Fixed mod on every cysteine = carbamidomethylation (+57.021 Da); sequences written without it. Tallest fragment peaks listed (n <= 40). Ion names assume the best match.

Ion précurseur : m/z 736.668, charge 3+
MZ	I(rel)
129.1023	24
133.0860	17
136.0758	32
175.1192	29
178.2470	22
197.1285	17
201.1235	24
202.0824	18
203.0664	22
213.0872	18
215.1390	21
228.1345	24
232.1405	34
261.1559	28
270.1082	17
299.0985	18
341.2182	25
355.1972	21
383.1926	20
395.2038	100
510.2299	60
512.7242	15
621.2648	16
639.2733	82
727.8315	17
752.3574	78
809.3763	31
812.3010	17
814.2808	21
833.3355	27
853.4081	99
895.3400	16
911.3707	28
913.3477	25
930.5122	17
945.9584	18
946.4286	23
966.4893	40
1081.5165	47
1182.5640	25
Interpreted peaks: {"175.1192": "y1 +R", "232.1405": "y2 +G", "395.2038": "y3 +Y", "510.2299": "y4 +D", "639.2733": "y5 +E", "752.3574": "y6 +L", "853.4081": "y7 +T", "966.4893": "y8 +L", "1081.5165": "y9 +D", "1182.5640": "y10 +T", "202.0824": "b3 +GGS", "814.2808": "b9", "913.3477": "b10 +V", "621.2648": "y5-H2O", "299.0985": "b4-H2O", "895.3400": "b10-H2O", "197.1285": "int IT-H2O", "201.1235": "int SL", "203.0664": "int SD", "215.1390": "int IT", "136.0758": "imm. Y"}
Call: GGSDSDASLVITDLTLEDYGR with an aluminium ion in place of three protons (+23.958 Da); the site is not settled
Estimated probability: 0.90
Protein match: Hyaluronan and proteoglycan link protein 1 (HAPLN1, P10915) | Protein's organism: Homo sapiens | Neutral mass: 2206.982 Da

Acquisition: The sample under study is from Homo sapiens. enzyme=trypsin. Recorded with HCD fragmentation (instrument: Orbitrap Fusion Lumos).